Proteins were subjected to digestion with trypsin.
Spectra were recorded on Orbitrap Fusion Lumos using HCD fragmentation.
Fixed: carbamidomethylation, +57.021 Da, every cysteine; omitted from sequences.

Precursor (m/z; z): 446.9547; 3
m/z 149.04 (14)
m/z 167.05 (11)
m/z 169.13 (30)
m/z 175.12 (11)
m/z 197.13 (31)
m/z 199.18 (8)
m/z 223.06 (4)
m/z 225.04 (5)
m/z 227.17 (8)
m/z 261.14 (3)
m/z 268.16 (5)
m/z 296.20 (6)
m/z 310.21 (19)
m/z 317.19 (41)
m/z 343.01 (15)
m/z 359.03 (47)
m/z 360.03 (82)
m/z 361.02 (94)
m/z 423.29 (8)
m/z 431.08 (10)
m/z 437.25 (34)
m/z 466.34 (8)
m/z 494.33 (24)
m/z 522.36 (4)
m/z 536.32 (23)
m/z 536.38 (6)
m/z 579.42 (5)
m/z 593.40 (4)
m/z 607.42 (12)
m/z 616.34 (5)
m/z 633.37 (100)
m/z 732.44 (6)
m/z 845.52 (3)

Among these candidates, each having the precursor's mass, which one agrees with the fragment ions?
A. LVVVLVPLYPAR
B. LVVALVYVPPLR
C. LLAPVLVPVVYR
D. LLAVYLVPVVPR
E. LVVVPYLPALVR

(C)

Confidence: 99%
Fragment assignments: 175.12 -> y1, 199.18 -> a2, 227.17 -> b2, 268.16 -> APV internal, 296.20 -> VPV internal, 310.21 -> PVL internal, 317.19 -> y5²⁺, 437.25 -> y3, 466.34 -> a5, 494.33 -> b5, 536.32 -> y4, 579.42 -> a6, 607.42 -> b6, 616.34 -> y5-NH3, 633.37 -> y5, 732.44 -> y6, 845.52 -> y7